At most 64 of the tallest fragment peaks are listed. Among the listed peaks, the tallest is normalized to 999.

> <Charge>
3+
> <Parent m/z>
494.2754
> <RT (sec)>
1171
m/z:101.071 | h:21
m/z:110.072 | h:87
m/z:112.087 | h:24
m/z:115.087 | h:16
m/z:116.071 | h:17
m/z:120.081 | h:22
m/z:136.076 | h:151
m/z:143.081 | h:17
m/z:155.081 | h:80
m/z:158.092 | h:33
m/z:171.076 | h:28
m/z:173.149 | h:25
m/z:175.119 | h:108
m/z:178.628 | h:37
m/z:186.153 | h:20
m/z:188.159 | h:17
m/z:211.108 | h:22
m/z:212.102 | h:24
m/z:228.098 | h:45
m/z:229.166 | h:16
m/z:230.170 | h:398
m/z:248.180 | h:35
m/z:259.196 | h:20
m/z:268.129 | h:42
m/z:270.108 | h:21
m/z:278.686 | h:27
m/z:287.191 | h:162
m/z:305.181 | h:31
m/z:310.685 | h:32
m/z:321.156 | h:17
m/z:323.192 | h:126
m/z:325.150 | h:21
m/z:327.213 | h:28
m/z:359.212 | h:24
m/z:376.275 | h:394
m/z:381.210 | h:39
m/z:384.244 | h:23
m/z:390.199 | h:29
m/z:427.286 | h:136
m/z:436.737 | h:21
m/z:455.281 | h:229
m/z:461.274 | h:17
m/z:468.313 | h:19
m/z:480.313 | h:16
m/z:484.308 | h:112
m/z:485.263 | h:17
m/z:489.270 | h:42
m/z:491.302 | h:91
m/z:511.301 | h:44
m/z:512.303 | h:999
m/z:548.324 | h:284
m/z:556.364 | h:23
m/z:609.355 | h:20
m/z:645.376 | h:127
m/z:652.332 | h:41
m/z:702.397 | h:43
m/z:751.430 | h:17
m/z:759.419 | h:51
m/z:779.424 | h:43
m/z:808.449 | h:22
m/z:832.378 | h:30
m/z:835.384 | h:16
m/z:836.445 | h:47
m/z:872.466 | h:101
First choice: (tmt)-GPAGPP(ox)GGPGDK(tmt) [strong, 90%]
Modified residues: a TMT 6/10/11-plex tag on the N-terminus, oxidation on P6 and a TMT 6/10/11-plex tag on K12 | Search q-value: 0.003 | Protein's organism: Homo sapiens | Observed mass: 1479.804 Da | Stretches of unproven order: none
Assigned peaks:
512.303	b4
230.170	cleaved tag
376.275	y1
548.324	y3
455.281	b3
287.191	b1
427.286	a3
645.376	y4
323.192	y4++
484.308	a4
872.466	y7
491.302	y2
155.081	int(GP)
759.419	y6
836.445	b8
228.098	int(P(ox)GG)
702.397	y5
779.424	b7
268.129	int(GPP(ox))
171.076	int(P(ox)G)
212.102	int(GGP)
384.244	b2
211.108	int(PP(ox))
808.449	a8
270.108	int(PGD)
325.150	int(GPP(ox)G)
436.737	y7++
259.196	a1
609.355	b5
751.430	a7
143.081	int(P(ox)G-CO)
485.263	y8++

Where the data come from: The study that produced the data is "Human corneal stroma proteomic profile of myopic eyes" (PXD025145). Derived from Homo sapiens. Recorded for this sample: run type: fraction series; material: corneal stroma tissue (surgical lenticule); clinical group: myopia; tmt channels: low myopia (3 pools) and high myopia (3 pools); fraction: fraction 5. The proteins were cleaved with trypsin. Data were collected with HCD fragmentation on Q Exactive.